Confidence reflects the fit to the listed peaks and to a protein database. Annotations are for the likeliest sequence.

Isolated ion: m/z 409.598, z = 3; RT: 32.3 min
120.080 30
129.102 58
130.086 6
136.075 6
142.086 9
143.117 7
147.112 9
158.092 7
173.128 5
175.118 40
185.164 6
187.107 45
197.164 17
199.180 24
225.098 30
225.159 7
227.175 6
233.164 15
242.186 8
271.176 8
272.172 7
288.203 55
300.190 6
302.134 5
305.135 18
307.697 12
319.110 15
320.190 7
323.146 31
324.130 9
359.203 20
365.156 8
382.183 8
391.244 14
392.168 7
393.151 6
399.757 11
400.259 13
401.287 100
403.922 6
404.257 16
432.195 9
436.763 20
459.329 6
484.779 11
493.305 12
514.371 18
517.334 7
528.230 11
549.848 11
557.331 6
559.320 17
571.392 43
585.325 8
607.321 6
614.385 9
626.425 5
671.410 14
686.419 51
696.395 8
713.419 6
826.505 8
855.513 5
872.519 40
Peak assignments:
ion	m/z
y1 +R	175.118
y2 +I	288.203
y3 +I	401.287
y4 +L	514.371
y5 +G	571.392
y6 +D	686.419
y7 +K(+58.01)	872.519
y7^2+	436.763
y8^2+ +I	493.305
y9^2+ +L	549.848
b2 +KL	242.186
b6	713.419
b7 +L	826.505
y1-17	158.092
y2-17	271.176
b2-17	225.159
b5-17^2+	320.190
b6-17	696.395
precursor-17^3+	403.922
int. LI-28	199.180
int. LI	227.175
int. IK(+58.01)	300.190
int. K(+58.01)D	302.134
Likeliest peptide: KLIK(+58.01)DGLIIR (moderate)

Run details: Sample organism: Homo sapiens. The sample: strain: JVM2; material: nuclear protein extract; genotype: BioID2-SOX11 fusion; treatment: doxycycline 0.1 ug/mL and biotin 50 uM; time: 24 h; extract: streptavidin pull-down of biotinylated proteins. Protein cleavage by trypsin. Recorded with HCD fragmentation (instrument: Orbitrap Fusion Lumos).